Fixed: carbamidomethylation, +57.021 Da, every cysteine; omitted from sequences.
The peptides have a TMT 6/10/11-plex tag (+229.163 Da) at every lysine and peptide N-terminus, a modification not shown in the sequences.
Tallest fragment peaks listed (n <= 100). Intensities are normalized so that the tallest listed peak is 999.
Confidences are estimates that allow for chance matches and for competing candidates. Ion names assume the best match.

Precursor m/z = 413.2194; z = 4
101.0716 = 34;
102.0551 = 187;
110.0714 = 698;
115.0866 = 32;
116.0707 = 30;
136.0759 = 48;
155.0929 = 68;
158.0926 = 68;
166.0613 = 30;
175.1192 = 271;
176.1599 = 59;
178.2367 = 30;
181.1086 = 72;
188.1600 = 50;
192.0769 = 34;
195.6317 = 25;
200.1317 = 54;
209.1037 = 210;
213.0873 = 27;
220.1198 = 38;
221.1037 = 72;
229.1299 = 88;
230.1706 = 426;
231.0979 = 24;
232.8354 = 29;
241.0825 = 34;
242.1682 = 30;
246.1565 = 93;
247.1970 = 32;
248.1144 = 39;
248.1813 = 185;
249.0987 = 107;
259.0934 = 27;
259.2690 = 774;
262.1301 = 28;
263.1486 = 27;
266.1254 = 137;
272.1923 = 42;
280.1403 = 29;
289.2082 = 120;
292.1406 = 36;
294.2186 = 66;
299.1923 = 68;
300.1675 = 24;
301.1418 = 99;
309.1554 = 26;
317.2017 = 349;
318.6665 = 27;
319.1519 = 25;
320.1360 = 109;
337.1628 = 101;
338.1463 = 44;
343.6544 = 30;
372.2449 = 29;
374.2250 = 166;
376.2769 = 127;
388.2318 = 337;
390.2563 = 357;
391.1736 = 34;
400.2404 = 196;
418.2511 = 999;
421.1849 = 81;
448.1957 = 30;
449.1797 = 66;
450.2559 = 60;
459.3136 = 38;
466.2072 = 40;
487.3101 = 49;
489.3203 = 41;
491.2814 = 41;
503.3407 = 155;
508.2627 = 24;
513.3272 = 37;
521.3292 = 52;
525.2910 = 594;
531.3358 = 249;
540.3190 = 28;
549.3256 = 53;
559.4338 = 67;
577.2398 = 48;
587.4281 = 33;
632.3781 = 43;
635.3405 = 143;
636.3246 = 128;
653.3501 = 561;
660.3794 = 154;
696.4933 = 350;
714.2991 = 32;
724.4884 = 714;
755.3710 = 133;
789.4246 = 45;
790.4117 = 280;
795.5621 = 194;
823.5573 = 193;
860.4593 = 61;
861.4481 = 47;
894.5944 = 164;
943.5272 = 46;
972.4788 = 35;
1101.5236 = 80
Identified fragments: immonium Q (101.0716), immonium E (102.0551), immonium H (110.0714), y1-NH3 (158.0926), y1 (175.1192), int. AH-CO (181.1086), int. AH (209.1037), y2-NH3 (229.1299), whole tag (230.1706), int. EE-CO (231.0979), int. EE-H2O (241.0825), y2 (246.1565), int. EE (259.0934), y5²⁺ (263.1486), int. HQ (266.1254), int. HAA (280.1403), a1 (289.2082), y3-NH3 (300.1675), b1 (317.2017), y6-NH3²⁺ (318.6665), int. EAH-H2O (320.1360), int. AHQ (337.1628), int. EAH (338.1463), y4 (388.2318), a2 (390.2563), b2-H2O (400.2404), b2 (418.2511), int. EAHQ (466.2072), a3 (503.3407), y5-NH3 (508.2627), b3-H2O (513.3272), y5 (525.2910), b3 (531.3358), y6-NH3 (636.3246), y6 (653.3501), b4 (660.3794), b5 (789.4246), y7 (790.4117), b6 (860.4593), y8 (861.4481), y9-H2O (972.4788), y10-H2O (1101.5236)
Assignment: STLEEAHQHAAAR 0.99
Modifications: only the fixed ones
Elemental formula: C66[13C]4H113N22[15N]O23
Mass error: +0.0 ppm
Matched intensity: 59%
Backbone bonds with an ion: 11 of 12
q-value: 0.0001
Protein's organism: Bacillus subtilis

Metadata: The sample analysed here came from Bacillus subtilis PY79. The sample: strain: PY79; material: mature spores; extract: high pH reversed-phase peptide fraction; fraction: 4. The proteins had been digested by trypsin. Instrument: Orbitrap Fusion.